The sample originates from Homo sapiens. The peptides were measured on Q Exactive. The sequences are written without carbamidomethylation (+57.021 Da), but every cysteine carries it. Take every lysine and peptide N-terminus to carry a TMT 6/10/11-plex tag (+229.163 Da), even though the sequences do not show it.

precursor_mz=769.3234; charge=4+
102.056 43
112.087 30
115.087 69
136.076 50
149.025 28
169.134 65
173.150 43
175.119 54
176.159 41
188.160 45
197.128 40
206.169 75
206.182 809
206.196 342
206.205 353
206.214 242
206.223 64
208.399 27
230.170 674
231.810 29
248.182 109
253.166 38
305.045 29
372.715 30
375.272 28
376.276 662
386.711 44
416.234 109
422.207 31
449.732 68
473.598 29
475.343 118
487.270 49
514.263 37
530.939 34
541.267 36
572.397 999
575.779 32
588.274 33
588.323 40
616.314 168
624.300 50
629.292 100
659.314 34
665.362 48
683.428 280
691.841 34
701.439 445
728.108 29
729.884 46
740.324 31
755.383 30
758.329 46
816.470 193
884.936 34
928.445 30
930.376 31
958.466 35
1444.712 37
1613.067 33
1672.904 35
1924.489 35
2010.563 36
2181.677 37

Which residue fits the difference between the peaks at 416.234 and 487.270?
The match is alanine (A): gap 71.036, residue mass 71.037.

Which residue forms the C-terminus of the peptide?
Lysine, i.e. K.

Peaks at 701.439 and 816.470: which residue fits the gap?
The gap equals 115.031 and corresponds to aspartate (D), which has a residue mass of 115.027.

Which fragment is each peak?
376.276	y1+
475.343	y2+
572.397	y3+
701.439	y4+
816.470	y5+
665.362	y9++
729.884	y10++
416.234	b2+
487.270	b3+
616.314	b4+
386.711	b5++
683.428	y4-H2O+
755.383	b5-NH3+
449.732	b7-H3PO4++
588.323	a4+
169.134	internal-PV-CO
197.128	internal-PV
514.263	internal-DELR
102.056	immonium E
112.087	immonium R-NH3
230.170	cleaved tag

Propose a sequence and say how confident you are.
GEAERGS(+79.97)GGS(+79.97)S(+79.97)GDELREDDEPVK
Estimated probability: 99%
Other possibilities: none